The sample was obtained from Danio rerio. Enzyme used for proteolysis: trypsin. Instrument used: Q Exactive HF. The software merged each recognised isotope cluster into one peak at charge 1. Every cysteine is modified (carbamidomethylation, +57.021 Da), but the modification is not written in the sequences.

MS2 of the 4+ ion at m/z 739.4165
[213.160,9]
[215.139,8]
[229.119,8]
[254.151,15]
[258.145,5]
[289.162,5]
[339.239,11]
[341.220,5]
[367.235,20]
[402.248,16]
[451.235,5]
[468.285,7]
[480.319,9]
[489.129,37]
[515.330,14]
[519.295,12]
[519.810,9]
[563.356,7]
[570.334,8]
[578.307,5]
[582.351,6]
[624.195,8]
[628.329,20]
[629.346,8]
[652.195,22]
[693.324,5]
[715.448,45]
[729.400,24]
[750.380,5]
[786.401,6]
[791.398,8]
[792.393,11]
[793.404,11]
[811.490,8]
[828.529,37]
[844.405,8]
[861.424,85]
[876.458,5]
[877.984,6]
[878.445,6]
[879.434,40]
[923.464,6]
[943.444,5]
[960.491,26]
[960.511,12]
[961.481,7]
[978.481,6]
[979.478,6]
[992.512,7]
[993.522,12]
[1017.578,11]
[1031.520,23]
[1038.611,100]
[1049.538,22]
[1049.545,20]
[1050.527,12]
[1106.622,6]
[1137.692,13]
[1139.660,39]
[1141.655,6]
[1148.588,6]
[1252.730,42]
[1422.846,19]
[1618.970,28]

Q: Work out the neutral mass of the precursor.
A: 2953.637 Da, obtained as 4 × (m/z − 1.00728).

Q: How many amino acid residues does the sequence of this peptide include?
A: Length: 28 residues.

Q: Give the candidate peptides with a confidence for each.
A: QNHVVDVSVAVSTPVGLITPIVFNAHIK (confidence 0.99)

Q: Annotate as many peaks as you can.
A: y9+ (1038.611), b8-H2O+ (861.424), y11+ (1252.730), b8+ (879.434), y10+ (1139.660), y15+ (1618.970), b9-H2O+ (960.491), y6+ (729.400), b10-H2O+ (1031.520), b10+ (1049.538), internal PVGL (367.235), y13+ (1422.846), internal PVG (254.151), b7+ (792.393), internal IV (213.160), internal PVGLI (480.319), y9++ (519.810), internal IT (215.139), y10++ (570.334), y4+ (468.285), b9-NH3+ (961.481), b9+ 13C (979.478), b16-H2O++ (786.401), b9+ (978.481), b11+ (1148.588), b6+ (693.324), b5+ (578.307), internal SVA (258.145)